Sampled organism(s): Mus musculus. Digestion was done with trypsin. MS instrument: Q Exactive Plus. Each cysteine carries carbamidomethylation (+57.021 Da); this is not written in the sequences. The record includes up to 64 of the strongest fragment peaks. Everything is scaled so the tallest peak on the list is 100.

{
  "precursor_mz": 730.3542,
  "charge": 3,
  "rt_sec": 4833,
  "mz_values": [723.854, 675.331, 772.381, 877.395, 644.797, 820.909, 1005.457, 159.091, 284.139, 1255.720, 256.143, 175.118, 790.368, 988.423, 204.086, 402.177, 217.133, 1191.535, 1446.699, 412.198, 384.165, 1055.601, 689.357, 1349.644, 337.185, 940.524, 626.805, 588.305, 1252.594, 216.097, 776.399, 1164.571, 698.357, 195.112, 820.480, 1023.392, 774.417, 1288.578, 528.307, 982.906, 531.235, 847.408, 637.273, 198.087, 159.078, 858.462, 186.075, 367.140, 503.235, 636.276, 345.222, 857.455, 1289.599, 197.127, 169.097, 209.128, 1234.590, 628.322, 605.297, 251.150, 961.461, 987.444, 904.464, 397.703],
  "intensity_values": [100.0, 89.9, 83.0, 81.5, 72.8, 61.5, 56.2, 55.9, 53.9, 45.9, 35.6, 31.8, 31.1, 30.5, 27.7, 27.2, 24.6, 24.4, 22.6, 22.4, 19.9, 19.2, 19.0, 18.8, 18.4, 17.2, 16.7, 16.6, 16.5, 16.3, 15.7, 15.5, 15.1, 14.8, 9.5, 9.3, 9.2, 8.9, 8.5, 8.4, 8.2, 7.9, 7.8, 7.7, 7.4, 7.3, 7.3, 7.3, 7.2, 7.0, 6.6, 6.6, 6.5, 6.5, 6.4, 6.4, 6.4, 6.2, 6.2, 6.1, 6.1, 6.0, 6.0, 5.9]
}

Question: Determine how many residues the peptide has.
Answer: The peptide is 21 residues long.

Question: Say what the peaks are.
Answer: {"175.118": "y1", "689.357": "y7", "776.399": "y8", "961.461": "y10", "1252.594": "y13", "626.805": "y13²⁺", "1349.644": "y14", "675.331": "y14²⁺", "1446.699": "y15", "723.854": "y15²⁺", "772.381": "y16²⁺", "820.909": "y17²⁺", "216.097": "b2", "402.177": "b3", "1234.590": "y13-H2O", "198.087": "b2-H2O", "384.165": "b3-H2O", "531.235": "b4-H2O", "790.368": "b15-H2O²⁺", "195.112": "int PP", "503.235": "int PPGHN", "159.091": "immonium W"}

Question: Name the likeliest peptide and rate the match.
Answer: QSWFPPPPPGHNASPSTAASR, 99%

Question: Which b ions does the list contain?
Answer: b2 and b3.

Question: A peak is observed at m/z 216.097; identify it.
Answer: That peak, m/z 216.097, is b2: the first 2 residues (QS), charge 1+.

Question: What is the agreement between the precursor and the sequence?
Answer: The calculated m/z equals 730.3556; accordingly, the error equals -1.9 ppm.

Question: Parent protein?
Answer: Sciellin (Scel, Q9EQG3), residues 136 to 156.